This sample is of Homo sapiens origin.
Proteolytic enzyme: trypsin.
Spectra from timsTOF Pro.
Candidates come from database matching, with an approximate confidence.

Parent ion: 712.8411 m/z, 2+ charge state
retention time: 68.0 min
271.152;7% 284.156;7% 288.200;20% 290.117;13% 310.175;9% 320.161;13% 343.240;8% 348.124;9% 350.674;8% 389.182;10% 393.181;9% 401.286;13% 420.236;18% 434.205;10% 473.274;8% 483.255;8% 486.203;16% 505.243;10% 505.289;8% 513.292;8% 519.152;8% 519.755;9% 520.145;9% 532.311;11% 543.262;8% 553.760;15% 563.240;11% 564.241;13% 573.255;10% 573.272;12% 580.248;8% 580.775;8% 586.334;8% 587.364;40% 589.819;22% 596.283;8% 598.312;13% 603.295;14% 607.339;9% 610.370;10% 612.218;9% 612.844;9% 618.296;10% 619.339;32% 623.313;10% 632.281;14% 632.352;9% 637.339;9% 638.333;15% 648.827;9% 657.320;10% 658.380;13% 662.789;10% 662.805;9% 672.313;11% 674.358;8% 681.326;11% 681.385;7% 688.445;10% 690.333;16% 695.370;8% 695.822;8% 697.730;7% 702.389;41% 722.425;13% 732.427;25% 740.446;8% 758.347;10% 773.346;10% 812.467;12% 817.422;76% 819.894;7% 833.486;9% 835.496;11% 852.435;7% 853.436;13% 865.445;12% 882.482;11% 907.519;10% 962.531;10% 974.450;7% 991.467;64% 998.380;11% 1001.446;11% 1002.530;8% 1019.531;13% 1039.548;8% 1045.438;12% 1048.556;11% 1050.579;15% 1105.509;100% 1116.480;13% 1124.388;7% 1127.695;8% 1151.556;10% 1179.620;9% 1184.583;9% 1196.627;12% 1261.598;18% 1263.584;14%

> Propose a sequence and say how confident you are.
YGVNC(+71.04)DDWLLR
P(correct): 0.99

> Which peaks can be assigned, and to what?
y(2) +LR (288.200); y(3) +L (401.286); y(4) +W (587.364); y(5) +D (702.389); y(6) +D (817.422); y(7) +C(+71.04) (991.467); y(8) +N (1105.509); y(10) +GV (1261.598); b(3) +YGV (320.161); b(4) +N (434.205); y(7)-NH3 (974.450); internal-NC(+71.04)DD (519.152)

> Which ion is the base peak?
At m/z 1105.509 the ion is y(8), which denotes the last 8 residues (NCDDWLLR), charge 1+.

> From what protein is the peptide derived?
Synaptojanin-1 (SYNJ1, O43426), residues 171 to 181.

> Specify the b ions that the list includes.
b3 and b4.